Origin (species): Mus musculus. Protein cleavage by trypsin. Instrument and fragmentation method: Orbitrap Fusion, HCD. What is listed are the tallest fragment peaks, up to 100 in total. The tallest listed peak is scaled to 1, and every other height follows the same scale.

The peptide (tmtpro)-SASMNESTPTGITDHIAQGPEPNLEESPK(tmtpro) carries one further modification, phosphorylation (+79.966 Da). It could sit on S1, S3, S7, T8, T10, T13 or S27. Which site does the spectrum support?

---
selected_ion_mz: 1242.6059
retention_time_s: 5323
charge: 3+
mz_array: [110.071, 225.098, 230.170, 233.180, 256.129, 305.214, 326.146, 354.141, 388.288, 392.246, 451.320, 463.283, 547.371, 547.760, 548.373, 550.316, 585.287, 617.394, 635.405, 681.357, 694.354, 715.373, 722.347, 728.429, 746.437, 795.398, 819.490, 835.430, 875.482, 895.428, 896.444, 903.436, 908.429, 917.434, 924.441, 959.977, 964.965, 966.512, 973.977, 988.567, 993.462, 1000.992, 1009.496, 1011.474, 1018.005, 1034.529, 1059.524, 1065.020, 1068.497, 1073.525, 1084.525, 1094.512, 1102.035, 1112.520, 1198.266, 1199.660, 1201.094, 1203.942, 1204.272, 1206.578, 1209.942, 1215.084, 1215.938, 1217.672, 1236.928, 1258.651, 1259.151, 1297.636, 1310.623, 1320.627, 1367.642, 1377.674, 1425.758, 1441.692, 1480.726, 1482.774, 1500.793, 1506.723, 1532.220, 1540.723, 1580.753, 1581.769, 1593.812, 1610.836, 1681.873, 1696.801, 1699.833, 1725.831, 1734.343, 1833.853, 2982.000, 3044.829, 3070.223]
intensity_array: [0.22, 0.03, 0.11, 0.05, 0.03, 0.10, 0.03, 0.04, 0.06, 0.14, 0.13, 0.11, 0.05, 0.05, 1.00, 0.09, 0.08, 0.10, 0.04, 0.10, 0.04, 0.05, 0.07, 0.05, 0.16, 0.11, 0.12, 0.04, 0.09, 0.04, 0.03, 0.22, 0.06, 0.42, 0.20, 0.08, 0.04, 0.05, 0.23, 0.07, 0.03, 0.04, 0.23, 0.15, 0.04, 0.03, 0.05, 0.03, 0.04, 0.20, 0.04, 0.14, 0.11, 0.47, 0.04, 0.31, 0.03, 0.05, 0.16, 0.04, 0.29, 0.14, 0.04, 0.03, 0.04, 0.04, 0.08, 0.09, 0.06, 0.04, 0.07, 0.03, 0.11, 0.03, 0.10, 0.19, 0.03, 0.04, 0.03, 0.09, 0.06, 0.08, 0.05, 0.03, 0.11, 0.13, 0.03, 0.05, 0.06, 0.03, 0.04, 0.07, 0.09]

Evidence: b15²⁺ at 917.434, b16²⁺ at 973.977 and b17²⁺ at 1009.496. Fits S27. Does not fit T13. Looking at b15²⁺ at 917.434, b16²⁺ at 973.977 and b17²⁺ at 1009.496, the match is with S27, not with T10. Agreement with b15²⁺ at 917.434, b16²⁺ at 973.977 and b8 at 1112.520 is found for S27 but not for T8. The site is S27, that is, (tmtpro)-SASMNESTPTGITDHIAQGPEPNLEES(ph)PK(tmtpro).

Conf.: 0.99
Assignments:
110.071,immonium H
256.129,int PTG
305.214,cleaved tag
354.141,int TDH
392.246,b1
451.320,y1
463.283,b2
548.373,y2
550.316,b3
585.287,int PTGITD
617.394,y3-H3PO4
681.357,b4
715.373,y3
746.437,y4-H3PO4
795.398,b5
875.482,y5-H3PO4
896.444,a6
908.429,b15-H2O²⁺
917.434,b15²⁺
924.441,b6
964.965,b16-H2O²⁺
966.512,y15-H3PO4²⁺
973.977,b16²⁺
988.567,y6-H3PO4
993.462,b7-H2O
1009.496,b17²⁺
1011.474,b7
1065.020,b18-NH3²⁺
1073.525,b18²⁺
1084.525,a8
1094.512,b8-H2O
1102.035,b19²⁺
1112.520,b8
1199.660,y8-H3PO4
1206.578,b21-NH3²⁺
1209.942,prec-H3PO4³⁺
1215.084,b21²⁺
1236.928,prec-NH3³⁺
1258.651,y21-H3PO4²⁺
1259.151,y21-H3PO4²⁺+i
1297.636,y8
1310.623,b10
1320.627,b23²⁺
1367.642,b11
1425.758,y10-H3PO4
1441.692,b25²⁺
1480.726,b12
1482.774,y11-H3PO4
1540.723,b27-H3PO4²⁺
1580.753,y11
1581.769,b13
1610.836,y12-H3PO4
1681.873,y13-H3PO4
1696.801,b14
1833.853,b15